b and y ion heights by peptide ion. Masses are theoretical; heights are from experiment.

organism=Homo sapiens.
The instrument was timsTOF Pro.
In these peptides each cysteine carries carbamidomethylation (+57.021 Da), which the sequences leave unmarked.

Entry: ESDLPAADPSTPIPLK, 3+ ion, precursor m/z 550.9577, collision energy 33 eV
357.250 999 y3

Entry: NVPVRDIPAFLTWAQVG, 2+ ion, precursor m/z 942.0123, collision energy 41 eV
566.341 284 b5
681.368 740 b6
794.452 999 b7
921.483 592 y8
962.542 395 b9
1089.573 518 y10
1109.610 888 b10
1323.742 654 b12

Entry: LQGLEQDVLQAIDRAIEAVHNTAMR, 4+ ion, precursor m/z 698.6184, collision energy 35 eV
296.647 67 y5++
299.171 827 b3
365.177 462 y6++
592.287 470 y5
729.346 716 y6
742.375 962 y13++
790.426 999 b14++
834.436 604 y15++
898.465 679 y16++
899.452 246 y8
955.007 910 y17++
982.526 253 b18++
1028.494 701 y9
1126.084 410 y20++
1141.578 395 y10
1190.605 731 y21++

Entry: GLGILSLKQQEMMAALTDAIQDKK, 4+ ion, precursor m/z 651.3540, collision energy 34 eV
275.208 999 y2
341.218 878 b4
390.235 370 y3
518.293 403 y4
587.327 798 y11++
652.848 669 y12++
702.414 419 y6
715.381 951 b13++
817.441 298 y7
918.489 169 y8
1031.573 419 y9
1102.610 620 y10
1173.647 338 y11

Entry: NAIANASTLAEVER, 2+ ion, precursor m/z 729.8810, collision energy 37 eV
299.171 678 b3
304.162 335 y2
370.208 606 b4
403.230 806 y3
484.251 314 b5
532.273 357 y4
555.289 478 b6
603.310 549 y5
642.321 328 b7
716.394 564 y6
817.441 949 y7
856.452 606 b9
904.473 999 y8
927.489 592 b10
975.511 314 y9
1089.553 442 y10
1160.591 414 y11
1273.675 321 y12

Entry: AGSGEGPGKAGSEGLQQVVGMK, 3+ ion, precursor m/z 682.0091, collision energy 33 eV
335.175 456 y3
395.218 630 y7++
402.162 695 b5
434.243 717 y4
459.183 485 b6
533.312 188 y5
628.299 601 b15++
661.370 391 y6
692.329 977 b16++
716.385 680 y14++
741.353 398 b9
744.896 999 y15++
756.358 659 b17++
789.429 355 y7
793.422 905 y16++
805.892 456 b18++
812.390 492 b10
821.933 528 y17++
869.411 427 b11
886.454 485 y18++
902.513 558 y8
914.965 601 y19++
958.481 319 y20++
959.534 558 y9
1085.486 159 b13
1142.507 500 b14
1175.609 369 y11
1303.667 398 y13